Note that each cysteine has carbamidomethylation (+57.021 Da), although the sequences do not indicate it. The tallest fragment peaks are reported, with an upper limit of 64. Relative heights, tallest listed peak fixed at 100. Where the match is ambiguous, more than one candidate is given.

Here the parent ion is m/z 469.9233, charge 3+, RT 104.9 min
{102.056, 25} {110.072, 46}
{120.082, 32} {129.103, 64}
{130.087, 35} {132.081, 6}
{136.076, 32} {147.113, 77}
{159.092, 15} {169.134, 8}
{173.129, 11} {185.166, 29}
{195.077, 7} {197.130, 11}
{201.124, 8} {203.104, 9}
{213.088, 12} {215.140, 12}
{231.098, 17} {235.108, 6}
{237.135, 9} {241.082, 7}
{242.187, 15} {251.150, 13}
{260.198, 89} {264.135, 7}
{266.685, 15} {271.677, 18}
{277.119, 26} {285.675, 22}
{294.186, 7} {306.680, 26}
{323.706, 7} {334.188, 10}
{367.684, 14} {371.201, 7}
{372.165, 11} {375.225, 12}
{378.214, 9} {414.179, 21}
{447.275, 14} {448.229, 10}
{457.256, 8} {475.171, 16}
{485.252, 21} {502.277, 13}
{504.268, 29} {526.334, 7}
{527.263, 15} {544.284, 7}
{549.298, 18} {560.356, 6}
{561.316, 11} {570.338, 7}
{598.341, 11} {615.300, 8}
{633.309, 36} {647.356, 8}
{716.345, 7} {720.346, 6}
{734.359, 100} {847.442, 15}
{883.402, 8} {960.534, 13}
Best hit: NPVHLITEEDLK
Posterior probability: 99%
PTMs: none | Monoisotopic mass: 1406.7405 Da | Precursor mass error: +5.3 ppm | Cleavages seen: 10 of 11 | From protein: E3 UFM1-protein ligase 1 (UFL1, O94874) | Position in protein: 391-402 | Organism: Homo sapiens | Precursor neutral mass: 1406.748 Da
Fragment ions: imm E at 102.06; imm H at 110.07; y_1-18 at 129.10; y_1-17 at 130.09; y_1 at 147.11; PV-28 internal at 169.13; b_2-17 at 195.08; PV internal at 197.13; TE-28 internal at 203.10; TE-18 internal at 213.09; IT internal at 215.14; TE internal at 231.10; VH internal at 237.14; y_2-18 at 242.19; HL internal at 251.15; y_2 at 260.20; PVH internal at 334.19; y_6^2+ at 367.68; y_3 at 375.23; PVHL internal at 447.28; b_4 at 448.23; TEED internal at 475.17; y_4 at 504.27; y_9^2+ at 549.30; PVHLI internal at 560.36; b_5 at 561.32; y_5-18 at 615.30; y_5 at 633.31; y_11^2+ at 647.36; y_6-18 at 716.35; y_6 at 734.36; y_7 at 847.44; y_8 at 960.53

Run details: The sample material stems from Homo sapiens. For these spectra the fragmentation method was HCD.